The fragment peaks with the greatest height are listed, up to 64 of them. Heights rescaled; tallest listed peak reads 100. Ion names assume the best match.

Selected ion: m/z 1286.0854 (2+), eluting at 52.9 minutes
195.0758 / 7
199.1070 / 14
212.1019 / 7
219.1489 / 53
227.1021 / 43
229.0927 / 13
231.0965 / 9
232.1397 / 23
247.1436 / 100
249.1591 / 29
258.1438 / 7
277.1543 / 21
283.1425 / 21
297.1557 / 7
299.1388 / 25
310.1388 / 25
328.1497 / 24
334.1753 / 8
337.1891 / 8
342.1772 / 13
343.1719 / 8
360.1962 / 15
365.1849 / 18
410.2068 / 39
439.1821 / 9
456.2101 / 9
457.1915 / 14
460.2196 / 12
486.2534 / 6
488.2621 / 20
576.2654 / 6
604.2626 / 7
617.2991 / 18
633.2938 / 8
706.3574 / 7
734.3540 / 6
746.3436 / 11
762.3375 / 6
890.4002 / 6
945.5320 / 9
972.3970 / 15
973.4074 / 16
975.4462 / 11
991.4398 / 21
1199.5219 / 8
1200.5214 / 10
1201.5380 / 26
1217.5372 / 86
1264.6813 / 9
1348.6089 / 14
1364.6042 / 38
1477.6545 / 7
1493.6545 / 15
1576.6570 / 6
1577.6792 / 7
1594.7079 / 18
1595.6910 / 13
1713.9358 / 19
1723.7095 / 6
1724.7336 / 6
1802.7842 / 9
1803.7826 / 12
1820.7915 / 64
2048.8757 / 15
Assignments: -
Assignment: no reliable match
Precursor neutral mass: 2570.156 Da

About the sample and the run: Digestion was done with trypsin. These are HCD spectra.